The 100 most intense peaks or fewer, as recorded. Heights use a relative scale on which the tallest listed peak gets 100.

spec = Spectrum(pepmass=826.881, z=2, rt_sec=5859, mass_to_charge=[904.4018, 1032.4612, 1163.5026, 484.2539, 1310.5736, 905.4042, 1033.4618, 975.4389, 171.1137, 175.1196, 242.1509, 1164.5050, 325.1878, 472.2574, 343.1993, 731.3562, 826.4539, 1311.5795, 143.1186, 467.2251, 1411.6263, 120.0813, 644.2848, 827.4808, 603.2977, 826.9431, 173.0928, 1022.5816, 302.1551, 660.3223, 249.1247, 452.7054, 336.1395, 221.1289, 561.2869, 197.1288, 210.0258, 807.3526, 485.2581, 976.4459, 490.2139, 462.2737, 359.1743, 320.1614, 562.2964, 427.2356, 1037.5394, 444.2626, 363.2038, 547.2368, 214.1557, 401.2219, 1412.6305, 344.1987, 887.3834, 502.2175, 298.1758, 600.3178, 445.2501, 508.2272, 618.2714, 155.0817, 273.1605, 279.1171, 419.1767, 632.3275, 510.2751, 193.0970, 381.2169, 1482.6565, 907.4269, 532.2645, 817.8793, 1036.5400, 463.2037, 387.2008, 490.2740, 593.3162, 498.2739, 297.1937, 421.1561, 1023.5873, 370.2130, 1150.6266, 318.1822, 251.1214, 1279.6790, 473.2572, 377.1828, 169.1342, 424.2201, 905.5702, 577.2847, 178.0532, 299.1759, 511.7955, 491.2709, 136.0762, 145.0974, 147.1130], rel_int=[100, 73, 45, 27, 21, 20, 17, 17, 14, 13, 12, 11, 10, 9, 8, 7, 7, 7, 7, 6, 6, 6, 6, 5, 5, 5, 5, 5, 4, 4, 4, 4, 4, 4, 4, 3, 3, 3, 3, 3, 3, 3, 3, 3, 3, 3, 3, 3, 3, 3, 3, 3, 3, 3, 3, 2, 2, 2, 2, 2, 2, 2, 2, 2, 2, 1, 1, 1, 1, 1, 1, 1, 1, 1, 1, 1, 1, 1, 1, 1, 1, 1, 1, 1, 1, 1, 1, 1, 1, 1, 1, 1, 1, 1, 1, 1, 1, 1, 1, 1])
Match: GLATFMGAPYC[+57.0215]PPDR - very high, 99%
Chemical formula: C73H109N19O21S2; Monoisotopic mass: 1651.7487 Da; Bonds covered: 12 of 14; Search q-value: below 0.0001; Measured neutral mass: 1651.747 Da
Peaks accounted for: 175.1196 [y1]; 387.2008 [y3]; 484.2539 [y4]; 644.2848 [y5]; 807.3526 [y6]; 904.4018 [y7]; 452.7054 [y7++]; 975.4389 [y8]; 1032.4612 [y9]; 1163.5026 [y10]; 1310.5736 [y11]; 1411.6263 [y12]; 1482.6565 [y13]; 171.1137 [b2]; 242.1509 [b3]; 343.1993 [b4]; 467.2251 [y4-NH3]; 887.3834 [y7-NH3]; 325.1878 [b4-H2O]; 472.2574 [b5-H2O]; 603.2977 [b6-H2O]; 660.3223 [b7-H2O]; 731.3562 [b8-H2O]; 143.1186 [a2]; 214.1557 [a3]; 817.8793 [precursor-H2O++]; 145.0974 [internal AT-CO]; 155.0817 [internal AT-H2O]; 173.0928 [internal AT]; 221.1289 [internal TF-CO]; 249.1247 [internal TF]; 251.1214 [internal FM-CO]; 279.1171 [internal FM]; 320.1614 [internal ATF]; 336.1395 [internal FMG]; 421.1561 [internal PYC[+57.0215]]; 120.0813 [Imm-F]; 136.0762 [Imm-Y]; 473.2572 [b5-H2O iso1]; 485.2581 [y4 iso1]; 905.4042 [y7 iso1]; 976.4459 [y8 iso1]; 1033.4618 [y9 iso1]; 1164.5050 [y10 iso1]; 1311.5795 [y11 iso1]; 1412.6305 [y12 iso1]

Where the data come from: The peptides come from proteins digested with trypsin. The instrument in this experiment was Q Exactive.